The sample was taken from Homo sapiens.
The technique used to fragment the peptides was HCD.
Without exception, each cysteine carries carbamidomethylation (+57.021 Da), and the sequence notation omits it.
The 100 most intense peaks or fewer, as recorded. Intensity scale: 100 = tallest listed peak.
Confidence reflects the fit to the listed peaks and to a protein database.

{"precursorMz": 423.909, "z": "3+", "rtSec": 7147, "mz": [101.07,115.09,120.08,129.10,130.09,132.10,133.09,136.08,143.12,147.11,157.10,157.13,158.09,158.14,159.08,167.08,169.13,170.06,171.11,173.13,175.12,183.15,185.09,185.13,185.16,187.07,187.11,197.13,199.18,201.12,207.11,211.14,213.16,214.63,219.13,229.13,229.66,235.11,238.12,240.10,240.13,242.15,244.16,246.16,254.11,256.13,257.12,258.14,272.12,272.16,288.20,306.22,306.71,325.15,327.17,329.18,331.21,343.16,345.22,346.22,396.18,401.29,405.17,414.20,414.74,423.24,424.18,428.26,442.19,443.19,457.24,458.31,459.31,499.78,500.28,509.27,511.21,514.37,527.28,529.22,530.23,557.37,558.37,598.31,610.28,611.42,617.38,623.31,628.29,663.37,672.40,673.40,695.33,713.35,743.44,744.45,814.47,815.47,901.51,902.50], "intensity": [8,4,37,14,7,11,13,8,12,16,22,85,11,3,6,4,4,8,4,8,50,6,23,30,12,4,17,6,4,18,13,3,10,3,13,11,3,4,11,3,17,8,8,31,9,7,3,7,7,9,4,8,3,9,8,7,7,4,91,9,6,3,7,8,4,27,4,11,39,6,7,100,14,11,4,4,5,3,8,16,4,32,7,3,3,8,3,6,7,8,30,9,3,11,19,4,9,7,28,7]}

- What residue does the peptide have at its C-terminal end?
  Arginine, written R.

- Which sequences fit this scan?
  AISPSAADVLVAR
P(correct): 0.99

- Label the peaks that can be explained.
    458.31 y4
  345.22 y3
  157.13 a2
  175.12 y1
  442.19 int. PSAAD
  557.37 y5
  246.16 y2
  672.40 y6
  185.13 b2
  901.51 y9
  185.09 int. SP
  157.10 int. SP-CO
  743.44 y7
  201.12 int. IS
  459.31 y4 isotope
  143.12 int. VA-CO
  185.16 int. VL-CO
  238.12 int. PSA-H2O
  713.35 b8
  229.13 y2-NH3
  499.78 y10^2+
  158.09 y1-NH3
  213.16 int. VL
  814.47 y8
  673.40 y6 isotope
  254.11 int. SPS-H2O
  346.22 y3 isotope
  272.16 b3
  527.28 b6
  244.16 a3
  173.13 int. IS-CO
  327.17 int. PSAA
  558.37 y5 isotope
  256.13 int. PSA
  272.12 int. SPS
  815.47 y8 isotope
  443.19 int. PSAAD isotope
  159.08 int. SA
  187.07 int. AD
  167.08 int. SP-H2O
  744.45 y7 isotope
  509.27 b6-H2O
  500.28 y10^2+ isotope
  171.11 int. VA
  343.16 int. SPSA
  229.66 y4^2+
  158.14 a2 isotope
  695.33 b8-H2O
  598.31 b7

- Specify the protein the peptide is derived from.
  Tether containing UBX domain for GLUT4 (ASPSCR1, Q9BZE9), residues 480 to 492.

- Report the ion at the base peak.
  The ion observed at m/z 458.31 is y4. It represents the last 4 residues (LVAR), charge 1+.

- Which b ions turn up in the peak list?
  b2, b3, b6, b7 and b8.

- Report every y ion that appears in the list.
  y1, y2, y3, y4, y5, y6, y7, y8, y9 and y10.